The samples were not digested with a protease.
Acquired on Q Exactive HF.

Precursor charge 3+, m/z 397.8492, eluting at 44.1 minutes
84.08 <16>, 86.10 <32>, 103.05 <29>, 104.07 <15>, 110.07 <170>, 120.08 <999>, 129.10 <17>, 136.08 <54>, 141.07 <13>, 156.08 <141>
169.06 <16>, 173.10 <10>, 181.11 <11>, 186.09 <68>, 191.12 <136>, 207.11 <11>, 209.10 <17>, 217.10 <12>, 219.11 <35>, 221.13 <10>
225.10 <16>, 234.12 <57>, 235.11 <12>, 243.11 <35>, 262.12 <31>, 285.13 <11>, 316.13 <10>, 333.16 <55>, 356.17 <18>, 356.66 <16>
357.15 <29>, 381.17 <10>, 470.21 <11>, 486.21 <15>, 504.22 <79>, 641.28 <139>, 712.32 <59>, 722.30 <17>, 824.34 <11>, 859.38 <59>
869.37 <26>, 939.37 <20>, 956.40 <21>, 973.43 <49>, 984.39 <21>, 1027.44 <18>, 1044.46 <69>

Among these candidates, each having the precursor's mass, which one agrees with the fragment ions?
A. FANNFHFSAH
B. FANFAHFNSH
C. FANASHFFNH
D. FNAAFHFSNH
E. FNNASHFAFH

B, sequence FANFAHFNSH. Number of matched b and y ions: 6 for A, 12 for B, 6 for C, 8 for D and 3 for E.

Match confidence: 0.99
Identified fragments:
156.08	y1 +H
243.11	y2 +S
357.15	y3 +N
504.22	y4 +F
641.28	y5 +H
712.32	y6 +A
356.66	y6++
859.38	y7 +F
973.43	y8 +N
1044.46	y9 +A
219.11	b2 +FA
333.16	b3 +N
225.10	y2-H2O
486.21	y4-H2O
956.40	y8-NH3
1027.44	y9-NH3
316.13	b3-NH3
191.12	a2
181.11	int(AH-CO)
186.09	int(AN)
209.10	int(AH)
234.12	int(NF-CO)
262.12	int(NF)
285.13	int(HF)
356.17	int(FAH)
470.21	int(NFAH)
110.07	immonium H
120.08	immonium F